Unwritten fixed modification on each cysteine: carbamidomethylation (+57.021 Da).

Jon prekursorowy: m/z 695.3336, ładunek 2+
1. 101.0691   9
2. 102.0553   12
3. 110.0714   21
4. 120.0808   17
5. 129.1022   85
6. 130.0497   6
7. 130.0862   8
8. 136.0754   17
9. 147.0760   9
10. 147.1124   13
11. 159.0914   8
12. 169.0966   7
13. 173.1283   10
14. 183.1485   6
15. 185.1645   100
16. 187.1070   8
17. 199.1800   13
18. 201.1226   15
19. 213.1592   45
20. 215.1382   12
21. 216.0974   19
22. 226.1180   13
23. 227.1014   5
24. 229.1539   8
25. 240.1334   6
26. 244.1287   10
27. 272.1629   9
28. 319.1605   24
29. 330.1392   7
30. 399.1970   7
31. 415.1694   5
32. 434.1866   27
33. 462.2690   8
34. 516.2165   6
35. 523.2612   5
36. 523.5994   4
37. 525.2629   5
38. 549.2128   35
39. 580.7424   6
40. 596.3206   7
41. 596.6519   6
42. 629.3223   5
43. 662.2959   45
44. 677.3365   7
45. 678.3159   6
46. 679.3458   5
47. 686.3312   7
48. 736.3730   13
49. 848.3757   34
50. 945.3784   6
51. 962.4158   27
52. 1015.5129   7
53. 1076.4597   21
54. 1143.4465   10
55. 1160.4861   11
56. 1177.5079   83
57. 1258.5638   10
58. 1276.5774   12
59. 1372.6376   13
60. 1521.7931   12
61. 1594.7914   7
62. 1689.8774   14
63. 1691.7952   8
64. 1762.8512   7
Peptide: IVTNNWLDDGDK
Posterior probability: 99%
Not ruled out: nothing close
Chemical formula: C60H92N16O22
Monoisotopic mass: 1388.6572 Da
Share of listed intensity explained: 67%
From protein: Bifunctional epoxide hydrolase 2 (Ephx2, P34914)
Position in protein: 121-132
Species: Mus musculus
Precursor neutral mass: 1388.653 Da
Order not shown by the fragments: G10-D11
Fragment ions:
m/z 147.1124: y1
m/z 319.1605: y3
m/z 434.1866: y4
m/z 549.2128: y5
m/z 662.2959: y6
m/z 848.3757: y7
m/z 962.4158: y8
m/z 1076.4597: y9
m/z 1177.5079: y10
m/z 1276.5774: y11
m/z 213.1592: b2
m/z 129.1022: y1-H2O
m/z 130.0862: y1-NH3
m/z 244.1287: y2-H2O
m/z 1160.4861: y10-NH3
m/z 580.7424: y10-NH3++
m/z 1258.5638: y11-H2O
m/z 525.2629: b5-NH3
m/z 185.1645: a2
m/z 686.3312: parent-H2O++
m/z 173.1283: int. VT-CO
m/z 201.1226: int. VT
m/z 216.0974: int. TN
m/z 330.1392: int. TNN
m/z 415.1694: int. NNW
m/z 516.2165: int. TNNW
m/z 159.0914: imm. W

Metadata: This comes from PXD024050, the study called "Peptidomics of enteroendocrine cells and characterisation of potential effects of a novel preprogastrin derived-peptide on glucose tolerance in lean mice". The sample was prepared from Mus musculus. The peptides were not produced by a protease digestion step. Which instrument? Q Exactive.